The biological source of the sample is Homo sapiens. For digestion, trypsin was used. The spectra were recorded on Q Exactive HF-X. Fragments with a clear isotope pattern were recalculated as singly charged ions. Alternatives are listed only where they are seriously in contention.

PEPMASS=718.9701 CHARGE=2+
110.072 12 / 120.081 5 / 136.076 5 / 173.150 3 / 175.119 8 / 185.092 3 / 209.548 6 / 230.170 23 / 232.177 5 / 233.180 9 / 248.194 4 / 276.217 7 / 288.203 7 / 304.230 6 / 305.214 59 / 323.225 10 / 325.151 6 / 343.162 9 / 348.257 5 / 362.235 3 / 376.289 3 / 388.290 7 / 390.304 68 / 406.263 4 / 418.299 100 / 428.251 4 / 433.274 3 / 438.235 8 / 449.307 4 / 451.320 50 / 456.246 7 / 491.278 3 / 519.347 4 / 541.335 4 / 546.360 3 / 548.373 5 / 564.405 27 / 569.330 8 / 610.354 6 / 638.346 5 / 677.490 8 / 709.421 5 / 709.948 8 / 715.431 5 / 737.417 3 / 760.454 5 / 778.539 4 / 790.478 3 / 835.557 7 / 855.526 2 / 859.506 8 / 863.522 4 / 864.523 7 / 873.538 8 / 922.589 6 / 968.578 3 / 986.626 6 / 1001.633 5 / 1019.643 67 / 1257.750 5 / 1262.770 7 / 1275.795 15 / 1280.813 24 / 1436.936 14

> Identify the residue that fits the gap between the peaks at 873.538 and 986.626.
Taking the difference yields 113.088, in agreement with leucine or isoleucine (L/I), residue mass 113.084.

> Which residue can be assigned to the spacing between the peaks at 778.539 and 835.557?
The spacing of 57.018 matches glycine (G), whose residue mass is 57.021.

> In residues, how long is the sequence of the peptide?
Residues: 8.

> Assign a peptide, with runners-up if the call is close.
(tmtpro)-IPSGTILK(tmtpro)
Confidence in the match: confident, 99%
Competing matches: -

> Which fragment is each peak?
* 451.320 = y1 +K(tmtpro)
* 564.405 = y2 +L
* 677.490 = y3 +I
* 778.539 = y4 +T
* 835.557 = y5 +G
* 922.589 = y6 +S
* 1019.643 = y7 +P
* 418.299 = b1 +(tmtpro)-I
* 760.454 = b5
* 873.538 = b6 +I
* 986.626 = b7 +L
* 1001.633 = y7-18
* 855.526 = b6-18
* 390.304 = a1
* 1436.936 = prec
* 185.092 = int. PS
* 343.162 = int. PSGT
* 456.246 = int. PSGTI
* 569.330 = int. PSGTIL
* 305.214 = intact tag

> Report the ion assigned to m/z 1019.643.
The peak at m/z 1019.643 is assigned to y7, which represents the last 7 residues (PSGTILK), charge 1+.

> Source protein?
Acyl-CoA dehydrogenase family member 10 (ACAD10, Q6JQN1), residues 70 to 77.